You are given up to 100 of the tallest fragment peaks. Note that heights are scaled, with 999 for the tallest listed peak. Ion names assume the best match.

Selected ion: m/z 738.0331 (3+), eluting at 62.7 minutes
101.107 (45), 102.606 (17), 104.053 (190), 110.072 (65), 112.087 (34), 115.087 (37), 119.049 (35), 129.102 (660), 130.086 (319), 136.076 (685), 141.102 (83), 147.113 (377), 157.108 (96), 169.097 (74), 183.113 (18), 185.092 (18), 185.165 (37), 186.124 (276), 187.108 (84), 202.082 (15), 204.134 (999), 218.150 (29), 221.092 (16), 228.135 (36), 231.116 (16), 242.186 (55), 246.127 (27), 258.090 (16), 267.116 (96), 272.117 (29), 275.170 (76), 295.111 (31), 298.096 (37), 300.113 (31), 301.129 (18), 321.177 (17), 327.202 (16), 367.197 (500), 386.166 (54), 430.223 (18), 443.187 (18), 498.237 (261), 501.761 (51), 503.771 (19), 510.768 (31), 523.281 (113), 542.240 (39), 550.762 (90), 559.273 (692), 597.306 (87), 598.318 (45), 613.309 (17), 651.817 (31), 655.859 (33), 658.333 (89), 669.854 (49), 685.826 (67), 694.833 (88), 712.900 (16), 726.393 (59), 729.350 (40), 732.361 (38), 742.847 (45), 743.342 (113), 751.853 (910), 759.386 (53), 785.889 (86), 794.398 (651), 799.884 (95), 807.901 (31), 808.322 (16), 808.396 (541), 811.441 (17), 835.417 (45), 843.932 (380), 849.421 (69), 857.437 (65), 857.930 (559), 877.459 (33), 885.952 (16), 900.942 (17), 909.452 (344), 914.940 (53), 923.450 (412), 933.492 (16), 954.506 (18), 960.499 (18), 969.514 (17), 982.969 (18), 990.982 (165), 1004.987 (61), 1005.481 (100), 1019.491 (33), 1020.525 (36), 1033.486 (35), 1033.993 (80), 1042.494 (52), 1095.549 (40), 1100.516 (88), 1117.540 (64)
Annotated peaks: 147.113 is y1, 204.134 is y2, 367.197 is y3, 498.237 is y4, 597.306 is y5, 1095.549 is y10, 430.223 is b3, 658.333 is b5, 759.386 is b6, 501.761 is b8^2, 1117.540 is b9, 694.833 is b12^2, 751.853 is b13^2, 808.396 is b14^2, 857.930 is b15^2, 923.450 is b16^2, 1004.987 is b17^2, 1033.486 is b18^2, 129.102 is y1-18, 130.086 is y1-17, 186.124 is y2-18, 187.108 is y2-17, 1019.491 is y18-18^2, 300.113 is b2-17, 542.240 is b4-17, 1100.516 is b9-17, 550.762 is b9-17^2, 685.826 is b12-18^2, 742.847 is b13-18^2, 743.342 is b13-17^2, 799.884 is b14-17^2, 849.421 is b15-17^2, 914.940 is b16-17^2, 732.361 is p-17^3, 185.092 is int(PS), 202.082 is int(SN), 221.092 is int(YG), 228.135 is int(NI), 231.116 is int(VM), 267.116 is int(MY-28), 295.111 is int(MY), 327.202 is int(NIV), 386.166 is int(PSSN), 598.318 is int(PSSNIV), 101.107 is imm. K, 104.053 is imm. M, 112.087 is imm. R-17, 136.076 is imm. Y, 1005.481 is b17^2 13C, 1033.993 is b18^2 13C
Interpretation: RC[Carbamidomethyl]IEVTSRDPSSNIVMYGK
Conf.: 99%
Lower-ranked matches: none in contention
Formula: C92H154N28O31S2
Theoretical neutral mass: 2211.0776 Da
Explained intensity: 69%
Cleavages seen: 12 of 18
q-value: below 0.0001
Source protein: EP1 (Lypd8l, Q6YI28)
Location: 152-170
Taxon: Mus musculus
Observed mass: 2211.077 Da
Order taken from the database: R1-I3, E4-V5, S7-R8, P10-S12

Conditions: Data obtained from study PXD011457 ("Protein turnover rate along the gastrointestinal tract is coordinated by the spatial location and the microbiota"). Organism(s): Mus musculus. Sample details: fraction: SAX fraction pH 11. Protein digestion was performed with trypsin. Fragmentation technique: HCD.